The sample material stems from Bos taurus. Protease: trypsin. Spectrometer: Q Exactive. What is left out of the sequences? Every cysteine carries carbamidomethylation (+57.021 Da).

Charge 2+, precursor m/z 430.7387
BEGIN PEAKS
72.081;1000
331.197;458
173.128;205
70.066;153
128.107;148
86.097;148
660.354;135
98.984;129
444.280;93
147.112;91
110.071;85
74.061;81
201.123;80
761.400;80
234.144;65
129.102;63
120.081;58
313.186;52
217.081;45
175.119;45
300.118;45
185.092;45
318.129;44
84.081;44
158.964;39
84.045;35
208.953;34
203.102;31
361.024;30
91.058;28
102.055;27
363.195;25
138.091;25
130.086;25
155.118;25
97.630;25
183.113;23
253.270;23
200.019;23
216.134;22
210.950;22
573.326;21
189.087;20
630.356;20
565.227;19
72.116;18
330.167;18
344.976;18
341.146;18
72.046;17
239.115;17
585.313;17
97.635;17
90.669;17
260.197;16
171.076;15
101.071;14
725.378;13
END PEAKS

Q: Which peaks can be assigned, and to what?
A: {"147.112": "y(1) +K", "260.197": "y(2) +L", "444.280": "y(4) +PS", "573.326": "y(5) +E", "660.354": "y(6) +S", "761.400": "y(7) +T", "201.123": "b(2) +VT", "129.102": "y(1)-H2O", "130.086": "y(1)-NH3", "183.113": "b(2)-H2O", "173.128": "a(2)", "171.076": "int. TS-H2O", "185.092": "int. PS", "189.087": "int. TS", "217.081": "int. SE", "300.118": "int. TSE-H2O", "318.129": "int. TSE", "70.066": "P immonium", "72.081": "V immonium", "74.061": "T immonium", "84.045": "E-H2O immonium", "84.081": "K-NH3 immonium", "86.097": "L/I immonium", "102.055": "E immonium"}

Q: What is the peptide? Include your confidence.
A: VTSEPSLK (prob. 98%)

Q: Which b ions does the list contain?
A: b2.

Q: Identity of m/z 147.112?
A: The peak at m/z 147.112 is assigned to y(1), which represents the last residue (K), charge 1+.

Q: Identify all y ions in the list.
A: y1, y2, y4, y5, y6 and y7.